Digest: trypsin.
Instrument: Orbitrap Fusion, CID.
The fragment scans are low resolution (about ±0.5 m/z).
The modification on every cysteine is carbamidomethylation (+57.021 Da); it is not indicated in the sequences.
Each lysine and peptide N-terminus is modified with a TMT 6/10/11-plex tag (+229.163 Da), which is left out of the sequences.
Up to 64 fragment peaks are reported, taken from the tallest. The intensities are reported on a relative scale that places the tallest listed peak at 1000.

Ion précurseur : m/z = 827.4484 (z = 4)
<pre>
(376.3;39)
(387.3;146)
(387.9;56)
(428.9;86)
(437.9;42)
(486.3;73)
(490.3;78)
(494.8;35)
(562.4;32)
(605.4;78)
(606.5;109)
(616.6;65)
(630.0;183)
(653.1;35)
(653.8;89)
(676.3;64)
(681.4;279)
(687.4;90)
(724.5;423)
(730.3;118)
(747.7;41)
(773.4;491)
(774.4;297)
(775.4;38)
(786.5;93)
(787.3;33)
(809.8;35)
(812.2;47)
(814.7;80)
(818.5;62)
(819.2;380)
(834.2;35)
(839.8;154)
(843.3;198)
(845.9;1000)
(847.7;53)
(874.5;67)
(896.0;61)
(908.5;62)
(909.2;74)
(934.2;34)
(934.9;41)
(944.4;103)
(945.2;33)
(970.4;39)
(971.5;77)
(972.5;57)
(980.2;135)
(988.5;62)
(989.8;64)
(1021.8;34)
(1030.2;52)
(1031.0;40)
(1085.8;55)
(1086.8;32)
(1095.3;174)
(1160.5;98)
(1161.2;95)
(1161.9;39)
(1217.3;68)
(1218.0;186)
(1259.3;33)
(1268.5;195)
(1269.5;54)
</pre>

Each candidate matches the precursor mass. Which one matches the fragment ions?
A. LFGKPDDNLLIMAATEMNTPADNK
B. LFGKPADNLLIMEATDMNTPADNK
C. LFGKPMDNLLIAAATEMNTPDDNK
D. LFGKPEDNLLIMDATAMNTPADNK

Answer A: LFGKPDDNLLIMAATEMNTPADNK.

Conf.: 99%
Fragment annotation: {"y1": 376.3, "y5^2+": 387.3, "y3": 605.4, "y4": 676.3, "y5": 773.4, "y5 isotope": 774.4, "b10^2+": 786.5, "b11^2+": 843.3, "y6": 874.5, "b12^2+": 908.5, "b13^2+": 944.4, "y7": 988.5, "b17^2+": 1160.5, "b18^2+": 1217.3}